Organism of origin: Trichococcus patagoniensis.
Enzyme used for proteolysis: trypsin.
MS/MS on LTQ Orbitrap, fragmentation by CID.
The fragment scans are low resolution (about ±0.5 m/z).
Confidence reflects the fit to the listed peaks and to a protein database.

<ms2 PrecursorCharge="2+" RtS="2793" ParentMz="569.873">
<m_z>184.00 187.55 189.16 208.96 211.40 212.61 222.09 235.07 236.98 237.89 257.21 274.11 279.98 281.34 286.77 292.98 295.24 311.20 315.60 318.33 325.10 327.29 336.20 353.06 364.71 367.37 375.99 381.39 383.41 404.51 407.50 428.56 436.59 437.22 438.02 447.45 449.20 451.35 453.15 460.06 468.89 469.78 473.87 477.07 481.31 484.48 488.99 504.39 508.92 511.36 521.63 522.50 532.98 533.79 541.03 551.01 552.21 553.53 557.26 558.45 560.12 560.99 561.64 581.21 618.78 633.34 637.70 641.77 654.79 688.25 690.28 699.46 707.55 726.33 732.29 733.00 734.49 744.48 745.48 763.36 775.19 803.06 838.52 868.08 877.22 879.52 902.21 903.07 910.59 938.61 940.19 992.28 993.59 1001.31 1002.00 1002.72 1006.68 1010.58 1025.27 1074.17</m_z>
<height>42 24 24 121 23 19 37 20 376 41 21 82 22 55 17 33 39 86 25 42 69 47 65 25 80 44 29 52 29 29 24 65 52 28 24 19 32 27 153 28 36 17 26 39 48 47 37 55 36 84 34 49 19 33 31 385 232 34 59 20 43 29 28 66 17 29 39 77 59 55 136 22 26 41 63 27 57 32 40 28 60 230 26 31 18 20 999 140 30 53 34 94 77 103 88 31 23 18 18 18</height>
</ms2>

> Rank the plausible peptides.
HVVLGLIFLK
Assignment confidence: confident, 99%

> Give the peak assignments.
208.96 → a2
236.98 → b2
449.20 → b4
633.34 → y5
690.28 → y6
732.29 → b7
879.52 → b8
902.21 → y8
903.07 → y8 isotope
992.28 → b9
1001.31 → y9

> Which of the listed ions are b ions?
b2, b4, b7, b8 and b9.

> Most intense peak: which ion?
The peak at m/z 902.21 belongs to y8, i.e. the last 8 residues (VLGLIFLK), charge 1+.